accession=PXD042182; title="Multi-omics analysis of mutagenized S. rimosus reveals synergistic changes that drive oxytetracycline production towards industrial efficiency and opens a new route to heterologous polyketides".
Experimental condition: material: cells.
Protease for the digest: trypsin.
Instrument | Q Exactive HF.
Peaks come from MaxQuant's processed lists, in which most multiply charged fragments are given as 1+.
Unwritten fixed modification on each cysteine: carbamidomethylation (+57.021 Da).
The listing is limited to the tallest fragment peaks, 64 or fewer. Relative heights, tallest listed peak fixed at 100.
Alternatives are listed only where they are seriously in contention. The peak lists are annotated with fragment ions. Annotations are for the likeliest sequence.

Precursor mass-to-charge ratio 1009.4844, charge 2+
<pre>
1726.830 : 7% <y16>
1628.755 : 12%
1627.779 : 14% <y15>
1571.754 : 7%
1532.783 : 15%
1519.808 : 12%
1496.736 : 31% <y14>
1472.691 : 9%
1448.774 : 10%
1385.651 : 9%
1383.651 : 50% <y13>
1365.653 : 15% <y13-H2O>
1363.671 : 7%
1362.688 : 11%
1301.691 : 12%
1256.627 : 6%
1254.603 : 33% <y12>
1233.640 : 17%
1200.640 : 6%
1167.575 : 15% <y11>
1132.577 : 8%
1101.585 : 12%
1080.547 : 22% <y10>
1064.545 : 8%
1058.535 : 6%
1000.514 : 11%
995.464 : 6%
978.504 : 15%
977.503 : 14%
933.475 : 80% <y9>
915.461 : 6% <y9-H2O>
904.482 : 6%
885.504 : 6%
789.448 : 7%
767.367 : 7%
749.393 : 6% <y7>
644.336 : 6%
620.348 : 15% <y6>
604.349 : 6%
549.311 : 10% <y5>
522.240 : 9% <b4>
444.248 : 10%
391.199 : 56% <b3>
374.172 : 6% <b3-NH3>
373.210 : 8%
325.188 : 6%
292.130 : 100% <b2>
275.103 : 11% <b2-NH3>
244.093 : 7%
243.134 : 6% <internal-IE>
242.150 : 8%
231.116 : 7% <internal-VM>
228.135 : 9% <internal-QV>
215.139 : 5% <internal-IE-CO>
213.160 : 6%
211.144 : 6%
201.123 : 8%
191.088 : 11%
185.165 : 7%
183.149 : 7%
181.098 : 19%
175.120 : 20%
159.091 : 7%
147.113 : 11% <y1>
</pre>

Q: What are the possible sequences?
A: YQVMIESSFPSEAGTMLK [99%]

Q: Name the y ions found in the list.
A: y1, y5, y6, y7, y9, y10, y11, y12, y13, y14, y15 and y16.

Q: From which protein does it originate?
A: Succinate dehydrogenase/fumarate reductase iron-sulfur subunit (SRIMR7_20700, A0ABY3Z488), residues 419 to 436.

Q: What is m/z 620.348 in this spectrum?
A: Peak at m/z 620.348, assigned y6: the last 6 residues (AGTMLK), charge 1+.